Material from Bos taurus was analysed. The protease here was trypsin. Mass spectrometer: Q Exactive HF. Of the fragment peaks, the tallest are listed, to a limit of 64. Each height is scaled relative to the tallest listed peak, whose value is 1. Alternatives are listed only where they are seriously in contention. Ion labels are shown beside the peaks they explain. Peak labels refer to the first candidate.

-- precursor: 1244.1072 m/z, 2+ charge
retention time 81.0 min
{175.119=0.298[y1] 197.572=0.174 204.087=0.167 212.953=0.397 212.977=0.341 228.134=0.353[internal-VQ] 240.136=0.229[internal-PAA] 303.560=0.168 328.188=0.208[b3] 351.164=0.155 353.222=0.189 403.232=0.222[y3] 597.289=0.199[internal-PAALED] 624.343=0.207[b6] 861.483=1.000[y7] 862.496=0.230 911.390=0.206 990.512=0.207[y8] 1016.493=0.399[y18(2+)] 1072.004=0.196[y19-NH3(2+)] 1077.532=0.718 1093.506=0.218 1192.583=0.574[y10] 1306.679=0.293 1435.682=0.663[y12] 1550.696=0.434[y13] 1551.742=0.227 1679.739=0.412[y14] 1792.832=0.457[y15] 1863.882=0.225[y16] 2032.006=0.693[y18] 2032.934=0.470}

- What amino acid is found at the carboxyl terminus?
  Arginine (R).

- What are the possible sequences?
  * LDVQPAALEDGWDSEPFTLVER | 0.99

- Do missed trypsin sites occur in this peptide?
  Zero.

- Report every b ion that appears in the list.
  b3 and b6.

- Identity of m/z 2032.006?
  That peak, m/z 2032.006, is y18: the last 18 residues (PAALEDGWDSEPFTLVER), charge 1+.